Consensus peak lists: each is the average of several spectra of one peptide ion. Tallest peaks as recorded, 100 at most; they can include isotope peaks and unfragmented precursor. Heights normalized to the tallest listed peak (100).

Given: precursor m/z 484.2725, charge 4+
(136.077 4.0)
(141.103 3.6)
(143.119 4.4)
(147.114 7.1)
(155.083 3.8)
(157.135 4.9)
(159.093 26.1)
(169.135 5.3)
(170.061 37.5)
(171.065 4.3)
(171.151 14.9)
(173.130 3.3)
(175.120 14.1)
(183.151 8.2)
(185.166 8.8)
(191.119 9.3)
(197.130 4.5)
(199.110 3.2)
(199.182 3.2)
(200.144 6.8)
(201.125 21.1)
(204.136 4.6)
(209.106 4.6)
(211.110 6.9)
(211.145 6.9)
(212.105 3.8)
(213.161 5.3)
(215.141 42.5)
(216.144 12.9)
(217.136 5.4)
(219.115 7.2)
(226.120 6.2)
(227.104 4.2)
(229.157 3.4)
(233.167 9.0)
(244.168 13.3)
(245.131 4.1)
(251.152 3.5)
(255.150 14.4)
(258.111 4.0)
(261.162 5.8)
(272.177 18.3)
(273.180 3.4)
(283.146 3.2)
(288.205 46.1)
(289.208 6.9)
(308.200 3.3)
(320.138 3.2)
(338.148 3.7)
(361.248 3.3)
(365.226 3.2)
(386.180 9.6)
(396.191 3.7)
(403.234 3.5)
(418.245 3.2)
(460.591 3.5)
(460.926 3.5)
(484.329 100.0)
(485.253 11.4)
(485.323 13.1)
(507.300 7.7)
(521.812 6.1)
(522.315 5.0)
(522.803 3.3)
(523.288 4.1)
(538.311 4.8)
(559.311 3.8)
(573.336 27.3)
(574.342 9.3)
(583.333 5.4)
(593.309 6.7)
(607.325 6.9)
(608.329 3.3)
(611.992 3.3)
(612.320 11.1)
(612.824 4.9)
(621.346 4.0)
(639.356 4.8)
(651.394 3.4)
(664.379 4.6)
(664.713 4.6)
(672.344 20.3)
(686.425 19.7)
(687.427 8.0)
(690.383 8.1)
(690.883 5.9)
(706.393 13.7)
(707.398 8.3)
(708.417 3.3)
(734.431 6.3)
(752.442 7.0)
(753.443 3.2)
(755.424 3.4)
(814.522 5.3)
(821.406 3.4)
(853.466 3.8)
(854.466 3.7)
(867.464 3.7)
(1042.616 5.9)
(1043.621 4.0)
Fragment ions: 175.120 y1, 288.205 y2, 403.234 y3, 573.336 y5, 686.425 y6, 814.522 y7, 272.177 y7+++, 1042.616 y9, 521.812 y9++, 690.383 y12++, 460.591 y12+++, 583.333 y16+++, 320.138 HAE-H2O internal, 338.148 HAE internal, 159.093 W immonium, 289.208 y2 isotope, 460.926 y12+++ isotope, 522.315 y9++ isotope, 574.342 y5 isotope, 687.427 y6 isotope, 690.883 y12++ isotope, 1043.621 y9 isotope
Likeliest peptide: WLAAIHAEPMKLGLDLR (0.99)
PTMs: none; Taxon: Escherichia coli

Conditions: The biological material was derived from Escherichia coli. Fragmentation method: HCD.